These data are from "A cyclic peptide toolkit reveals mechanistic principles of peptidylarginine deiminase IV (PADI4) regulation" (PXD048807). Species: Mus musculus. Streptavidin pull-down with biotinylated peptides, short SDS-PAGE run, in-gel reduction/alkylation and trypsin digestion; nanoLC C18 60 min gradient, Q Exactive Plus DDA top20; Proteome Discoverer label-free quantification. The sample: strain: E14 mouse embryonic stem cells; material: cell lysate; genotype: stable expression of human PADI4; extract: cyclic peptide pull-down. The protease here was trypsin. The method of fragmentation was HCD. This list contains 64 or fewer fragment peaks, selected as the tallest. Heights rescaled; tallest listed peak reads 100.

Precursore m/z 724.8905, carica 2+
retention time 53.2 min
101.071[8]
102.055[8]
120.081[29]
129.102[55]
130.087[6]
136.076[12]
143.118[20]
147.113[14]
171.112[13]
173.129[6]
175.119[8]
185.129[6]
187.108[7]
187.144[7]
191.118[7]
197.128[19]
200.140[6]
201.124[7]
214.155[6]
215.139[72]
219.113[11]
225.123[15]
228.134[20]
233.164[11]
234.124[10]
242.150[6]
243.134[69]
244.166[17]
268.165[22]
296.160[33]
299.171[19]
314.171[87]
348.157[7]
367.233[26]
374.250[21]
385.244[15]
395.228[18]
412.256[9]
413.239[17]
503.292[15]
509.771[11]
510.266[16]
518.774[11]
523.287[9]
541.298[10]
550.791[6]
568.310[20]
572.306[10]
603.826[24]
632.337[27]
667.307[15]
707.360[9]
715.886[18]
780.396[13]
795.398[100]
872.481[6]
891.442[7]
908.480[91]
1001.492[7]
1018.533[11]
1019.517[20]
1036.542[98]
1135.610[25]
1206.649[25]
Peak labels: y1 = 147.113, y3 = 374.250, y4 = 503.292, y5 = 632.337, y6 = 795.398, y7 = 908.480, y8 = 1036.542, y8²⁺ = 518.774, y9 = 1135.610, y9²⁺ = 568.310, y10 = 1206.649, y10²⁺ = 603.826, b2 = 243.134, b3 = 314.171, b4 = 413.239, b5 = 541.298, y1-H2O = 129.102, y1-NH3 = 130.087, y8-H2O = 1018.533, y8-NH3 = 1019.517, y8-H2O²⁺ = 509.771, y8-NH3²⁺ = 510.266, b2-H2O = 225.123, b3-H2O = 296.160, b4-H2O = 395.228, b5-H2O = 523.287, a1 = 102.055, a2 = 215.139, a4 = 385.244, p-H2O²⁺ = 715.886, int. AV-CO = 143.118, int. AV = 171.112, int. LA = 185.129, int. VQ-CO = 200.140, int. QI-CO = 214.155, int. VQ = 228.134, int. QI = 242.150, int. AVQ = 299.171, int. LAVQ = 412.256, Q immonium = 101.071, Y immonium = 136.076
Putative peptide: ELAVQIYEEARK - very high, 99%
Chemical formula: C64H105N17O21
Theoretical neutral mass: 1447.7671 Da
Explained intensity: 80%
Cleavages seen: 9 of 11
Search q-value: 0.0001
Neutral mass: 1447.766 Da